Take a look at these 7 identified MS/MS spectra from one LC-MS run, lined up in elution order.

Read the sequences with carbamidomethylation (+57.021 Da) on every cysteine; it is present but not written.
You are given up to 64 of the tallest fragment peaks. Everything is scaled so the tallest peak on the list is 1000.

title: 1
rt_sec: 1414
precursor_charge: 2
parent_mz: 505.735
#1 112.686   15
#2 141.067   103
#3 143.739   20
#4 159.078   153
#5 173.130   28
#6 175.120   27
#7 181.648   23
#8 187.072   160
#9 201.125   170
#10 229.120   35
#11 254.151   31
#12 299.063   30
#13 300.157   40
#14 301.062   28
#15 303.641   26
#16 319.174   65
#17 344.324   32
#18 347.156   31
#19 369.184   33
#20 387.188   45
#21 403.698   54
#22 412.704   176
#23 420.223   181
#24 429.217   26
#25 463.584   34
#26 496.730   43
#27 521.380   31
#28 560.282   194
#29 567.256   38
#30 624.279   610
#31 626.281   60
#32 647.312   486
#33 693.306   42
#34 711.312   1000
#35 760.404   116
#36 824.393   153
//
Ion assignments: a2 159.078, internal LS-CO 173.130, y1 175.120, b2 187.072, internal LS 201.125, internal DL 229.120, b3 300.157, y6-H2O^2+ 303.641, y3 319.174, y7-H2O^2+ 347.156, b4-H2O 369.184, b4 387.188, y8-H2O^2+ 403.698, y8^2+ 412.704, y4 420.223, p-H2O^2+ 496.730, y6-CH4SO 560.282, y5 567.256, y6 624.279, y7-CH4SO 647.312, y7-H2O 693.306, y7 711.312, y8-CH4SO 760.404, y8 824.393
Hits:
  ADLSGM[Oxidation]TGSR (confidence 0.99)
Matched intensity: 90% | From protein: Serpin B3 (SERPINB3, P29508)

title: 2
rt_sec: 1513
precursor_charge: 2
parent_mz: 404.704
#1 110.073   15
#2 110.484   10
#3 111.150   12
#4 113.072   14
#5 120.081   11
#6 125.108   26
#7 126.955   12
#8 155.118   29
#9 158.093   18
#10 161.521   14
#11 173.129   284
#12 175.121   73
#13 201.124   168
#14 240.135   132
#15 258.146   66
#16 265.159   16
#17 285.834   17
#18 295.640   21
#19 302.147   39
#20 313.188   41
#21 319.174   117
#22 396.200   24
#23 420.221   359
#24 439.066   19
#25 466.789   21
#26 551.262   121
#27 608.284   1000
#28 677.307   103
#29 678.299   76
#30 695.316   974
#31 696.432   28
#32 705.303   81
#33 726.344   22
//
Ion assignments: y1-NH3 158.093, a2 173.129, y1 175.121, b2 201.124, b3-H2O 240.135, b3 258.146, y6-H2O^2+ 295.640, y3-NH3 302.147, y3 319.174, y4 420.221, y5 551.262, y6 608.284, y7-H2O 677.307, y7 695.316
Hits:
  LSGMTGSR (confidence 0.99)
Matched intensity: 88% | From protein: Serpin B3 (SERPINB3, P29508)

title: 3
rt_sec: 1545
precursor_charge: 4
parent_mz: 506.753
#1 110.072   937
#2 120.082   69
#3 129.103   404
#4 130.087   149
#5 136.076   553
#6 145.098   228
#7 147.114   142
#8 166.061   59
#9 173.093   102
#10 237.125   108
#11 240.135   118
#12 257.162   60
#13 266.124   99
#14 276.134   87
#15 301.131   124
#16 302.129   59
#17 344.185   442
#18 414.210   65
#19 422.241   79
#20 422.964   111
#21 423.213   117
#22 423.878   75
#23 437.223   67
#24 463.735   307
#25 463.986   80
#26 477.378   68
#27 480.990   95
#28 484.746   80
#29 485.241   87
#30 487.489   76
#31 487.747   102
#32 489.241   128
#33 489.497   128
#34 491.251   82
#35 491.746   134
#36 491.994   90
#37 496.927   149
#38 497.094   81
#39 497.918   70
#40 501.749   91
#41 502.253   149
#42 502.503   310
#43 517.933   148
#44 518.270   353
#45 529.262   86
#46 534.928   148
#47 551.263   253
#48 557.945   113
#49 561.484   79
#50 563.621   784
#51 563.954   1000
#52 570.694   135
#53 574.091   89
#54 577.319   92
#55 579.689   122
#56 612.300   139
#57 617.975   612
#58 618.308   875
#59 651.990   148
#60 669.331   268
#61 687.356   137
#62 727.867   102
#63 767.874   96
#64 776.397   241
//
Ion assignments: imm. H 110.072, imm. F 120.082, y1-H2O 129.103, y1-NH3 130.087, imm. Y 136.076, a2 145.098, y1 147.114, b2 173.093, y2-H2O 257.162, internal HQ 266.124, internal QF 276.134, internal YH 301.131, y5^2+ 344.185, y3 422.241, y14^4+ 422.964, y14^4+ 13C 423.213, y15^4+ 463.735, y15^4+ 13C 463.986, p-H2O^4+ 502.253, p-NH3^4+ 502.503, y13^3+ 517.933, b14^3+ 534.928, b10^2+ 551.263, y14^3+ 563.621, y14^3+ 13C 563.954, y15^3+ 617.975, y15^3+ 13C 618.308, b12^2+ 669.331, y5 687.356, y13^2+ 776.397
Hits:
  ATYHVDRSGNVHHQFQK (confidence 0.90)
Matched intensity: 72%

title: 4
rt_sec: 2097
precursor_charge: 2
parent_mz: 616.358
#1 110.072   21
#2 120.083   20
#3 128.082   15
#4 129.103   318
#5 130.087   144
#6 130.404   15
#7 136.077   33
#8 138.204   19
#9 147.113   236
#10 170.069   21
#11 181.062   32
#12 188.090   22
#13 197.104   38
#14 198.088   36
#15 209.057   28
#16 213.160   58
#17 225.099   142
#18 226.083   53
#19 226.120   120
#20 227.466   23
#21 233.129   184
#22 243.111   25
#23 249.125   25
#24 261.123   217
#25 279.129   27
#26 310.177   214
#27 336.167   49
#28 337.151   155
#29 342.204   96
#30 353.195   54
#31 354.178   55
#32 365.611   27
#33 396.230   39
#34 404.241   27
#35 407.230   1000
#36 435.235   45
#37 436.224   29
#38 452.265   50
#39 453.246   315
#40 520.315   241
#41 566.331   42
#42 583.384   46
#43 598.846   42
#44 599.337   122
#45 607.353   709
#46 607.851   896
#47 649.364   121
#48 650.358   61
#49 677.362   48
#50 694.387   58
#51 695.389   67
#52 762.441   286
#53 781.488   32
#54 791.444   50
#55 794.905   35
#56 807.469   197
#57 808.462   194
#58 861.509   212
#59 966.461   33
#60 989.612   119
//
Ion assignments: y1-H2O 129.103, y1-NH3 130.087, imm. Y 136.077, y1 147.113, internal VL 213.160, b2-H2O 225.099, b2-NH3 226.083, internal PY-CO 233.129, b2 243.111, internal PY 261.123, y2 310.177, internal VLE 342.204, b3-H2O 353.195, b3-NH3 354.178, b7-H2O^2+ 404.241, y3 407.230, b4-H2O 452.265, b4-NH3 453.246, y4 520.315, b5-NH3 566.331, p-H2O^2+ 607.353, p-NH3^2+ 607.851, y5 649.364, b6-H2O 694.387, y6 762.441, b7-H2O 807.469, b7-NH3 808.462, y7 861.509, y8 989.612
Hits:
  [Carbamyl]-QAKVLEIPYK (confidence 0.99)
Matched intensity: 82%

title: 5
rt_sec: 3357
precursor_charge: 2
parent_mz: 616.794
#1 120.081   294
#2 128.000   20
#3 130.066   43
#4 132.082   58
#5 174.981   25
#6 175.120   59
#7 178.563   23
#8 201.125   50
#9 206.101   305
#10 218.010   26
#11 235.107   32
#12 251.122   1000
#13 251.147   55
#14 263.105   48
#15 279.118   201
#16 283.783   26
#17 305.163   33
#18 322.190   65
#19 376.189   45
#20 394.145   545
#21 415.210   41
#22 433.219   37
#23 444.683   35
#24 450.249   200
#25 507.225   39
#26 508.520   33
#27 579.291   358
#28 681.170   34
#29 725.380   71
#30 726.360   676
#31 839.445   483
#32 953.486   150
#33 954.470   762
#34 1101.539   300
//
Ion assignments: imm. F 120.081, y1 175.120, internal FD-CO 235.107, a2 251.122, internal FD 263.105, b2 279.118, y2-NH3 305.163, y2 322.190, internal FDL 376.189, b3 394.145, y3-NH3 433.219, y3 450.249, b4 507.225, y4 579.291, y5 726.360, y6 839.445, y7 954.470, y8 1101.539
Hits:
  MFDLFQ[Deamidated]QFR (confidence 0.98)
Matched intensity: 84%

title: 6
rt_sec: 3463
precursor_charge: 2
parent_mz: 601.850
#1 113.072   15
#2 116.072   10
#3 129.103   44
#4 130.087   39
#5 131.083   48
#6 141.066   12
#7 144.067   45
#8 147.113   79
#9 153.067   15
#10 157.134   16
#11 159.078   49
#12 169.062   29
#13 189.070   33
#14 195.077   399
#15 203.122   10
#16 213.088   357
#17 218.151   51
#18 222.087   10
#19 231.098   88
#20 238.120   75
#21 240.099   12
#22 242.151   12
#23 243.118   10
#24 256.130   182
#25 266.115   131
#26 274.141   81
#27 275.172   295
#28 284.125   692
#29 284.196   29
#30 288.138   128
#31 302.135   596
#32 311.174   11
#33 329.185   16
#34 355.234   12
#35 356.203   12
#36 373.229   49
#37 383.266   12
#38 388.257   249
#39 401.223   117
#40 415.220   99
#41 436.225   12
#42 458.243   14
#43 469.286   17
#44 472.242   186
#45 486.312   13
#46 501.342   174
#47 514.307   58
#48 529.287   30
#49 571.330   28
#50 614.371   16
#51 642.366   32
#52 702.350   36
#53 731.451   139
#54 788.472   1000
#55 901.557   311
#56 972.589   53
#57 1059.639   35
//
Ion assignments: a1 116.072, y1-H2O 129.103, y1-NH3 130.087, internal SA-CO 131.083, internal SA-H2O 141.066, b1 144.067, y1 147.113, internal SA 159.078, internal GM 189.070, b2-H2O 213.088, y2 218.151, b2 231.098, internal ALG 242.151, a3 274.141, y3 275.172, b3-H2O 284.125, internal LLG 284.196, internal GMV 288.138, b3 302.135, internal SALG 329.185, internal LLGA 355.234, internal VLLG 383.266, y4 388.257, internal LGMV 401.223, b4 415.220, b5 472.242, y5 501.342, b7 702.350, y7 731.451, y8 788.472, y9 901.557, y10 972.589
Hits:
  [Acetyl]-TSALGMVLLGAK (confidence 0.90)
Matched intensity: 81%

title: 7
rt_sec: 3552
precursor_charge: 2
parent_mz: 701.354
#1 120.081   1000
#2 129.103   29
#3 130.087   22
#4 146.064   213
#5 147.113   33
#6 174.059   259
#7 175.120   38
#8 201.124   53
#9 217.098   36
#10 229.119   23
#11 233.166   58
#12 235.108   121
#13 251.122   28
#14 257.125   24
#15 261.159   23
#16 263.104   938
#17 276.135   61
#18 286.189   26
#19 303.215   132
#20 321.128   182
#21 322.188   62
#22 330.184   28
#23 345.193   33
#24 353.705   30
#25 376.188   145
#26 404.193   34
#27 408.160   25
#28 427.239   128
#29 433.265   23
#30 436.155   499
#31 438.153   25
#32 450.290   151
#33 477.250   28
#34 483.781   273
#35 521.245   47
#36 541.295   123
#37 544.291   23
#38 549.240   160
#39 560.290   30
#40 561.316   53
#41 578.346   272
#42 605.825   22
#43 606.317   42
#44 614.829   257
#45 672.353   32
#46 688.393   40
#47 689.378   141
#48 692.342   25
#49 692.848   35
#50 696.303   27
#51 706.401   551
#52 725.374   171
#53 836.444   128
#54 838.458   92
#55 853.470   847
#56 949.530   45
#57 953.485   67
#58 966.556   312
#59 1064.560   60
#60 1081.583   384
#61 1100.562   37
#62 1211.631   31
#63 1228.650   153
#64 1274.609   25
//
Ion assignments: imm. F 120.081, y1-H2O 129.103, y1-NH3 130.087, a1 146.064, y1 147.113, b1 174.059, internal DL-CO 201.124, internal DL 229.119, internal LF-CO 233.166, internal FD-CO 235.108, internal QQ 257.125, internal LF 261.159, internal FD 263.104, internal FQ 276.135, y2-NH3 286.189, y2 303.215, b2 321.128, y5-NH3^2+ 345.193, y5^2+ 353.705, internal FDL 376.188, internal FQQ 404.193, a3 408.160, y6^2+ 427.239, b3 436.155, y7^2+ 483.781, a4 521.245, y8^2+ 541.295, b4 549.240, y4-NH3 561.316, y4 578.346, y9-H2O^2+ 605.825, y9-NH3^2+ 606.317, y9^2+ 614.829, y5-NH3 689.378, p-NH3^2+ 692.848, b5 696.303, y5 706.401, y6-NH3 836.444, y6 853.470, y7-NH3 949.530, y7 966.556, y8-NH3 1064.560, y8 1081.583, y9-NH3 1211.631, y9 1228.650
Hits:
  [Acetyl]-MFDLFQQFRK (confidence 0.99)
Matched intensity: 89%

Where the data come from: organism=Homo sapiens. Dissociation method: HCD.